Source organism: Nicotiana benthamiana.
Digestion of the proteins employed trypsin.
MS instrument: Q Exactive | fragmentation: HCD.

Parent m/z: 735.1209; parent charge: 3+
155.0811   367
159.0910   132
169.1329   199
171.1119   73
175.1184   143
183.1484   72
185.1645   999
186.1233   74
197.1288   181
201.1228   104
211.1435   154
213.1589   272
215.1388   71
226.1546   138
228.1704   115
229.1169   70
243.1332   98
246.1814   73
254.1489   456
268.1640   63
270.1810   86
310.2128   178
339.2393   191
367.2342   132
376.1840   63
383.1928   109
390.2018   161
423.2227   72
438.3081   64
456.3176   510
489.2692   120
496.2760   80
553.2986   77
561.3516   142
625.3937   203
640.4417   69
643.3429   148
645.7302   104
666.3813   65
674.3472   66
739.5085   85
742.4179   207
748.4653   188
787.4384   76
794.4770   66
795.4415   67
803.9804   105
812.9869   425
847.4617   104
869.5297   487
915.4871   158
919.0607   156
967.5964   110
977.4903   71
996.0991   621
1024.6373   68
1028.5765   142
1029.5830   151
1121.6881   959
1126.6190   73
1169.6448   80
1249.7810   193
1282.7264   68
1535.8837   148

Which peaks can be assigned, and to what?
* 246.1814 = y2 +VK
* 456.3176 = y4 +PL
* 640.4417 = y6 +AL
* 739.5085 = y7 +V
* 1024.6373 = y10 +GID
* 1121.6881 = y11 +P
* 561.3516 = y11^2
* 1249.7810 = y12 +K
* 625.3937 = y12^2
* 748.4653 = y14^2 +FV
* 812.9869 = y15^2 +E
* 869.5297 = y16^2 +I
* 919.0607 = y17^2 +V
* 967.5964 = y18^2 +P
* 996.0991 = y19^2 +G
* 213.1589 = b2 +VI
* 270.1810 = b3 +G
* 367.2342 = b4 +P
* 228.1704 = y2-H2O
* 438.3081 = y4-H2O
* 803.9804 = y15-H2O^2
* 185.1645 = a2
* 339.2393 = a4
* 155.0811 = int. GP
* 169.1329 = int. PV-CO
* 171.1119 = int. IG
* 183.1484 = int. LP-CO
* 197.1288 = int. PV
* 201.1228 = int. ID-CO
* 211.1435 = int. LP
* 215.1388 = int. IE-CO
* 226.1546 = int. KP
* 229.1169 = int. ID
* 243.1332 = int. IE
* 254.1489 = int. GPV
* 268.1640 = int. IGP
* 310.2128 = int. PVI
* 376.1840 = int. EFV
* 383.1928 = int. PGID
* 390.2018 = int. IEF
* 489.2692 = int. VIEF
* 553.2986 = int. PGIDVA

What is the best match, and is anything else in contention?
VIGPVIEFVKPGIDVALPLVK (confidence 99%)

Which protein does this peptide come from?
Calcium sensing receptor, chloroplastic (LOC107781793, A0A1S3Z100, Nicotiana tabacum), residues 100 to 120 (other genes whose proteins hold it: 1).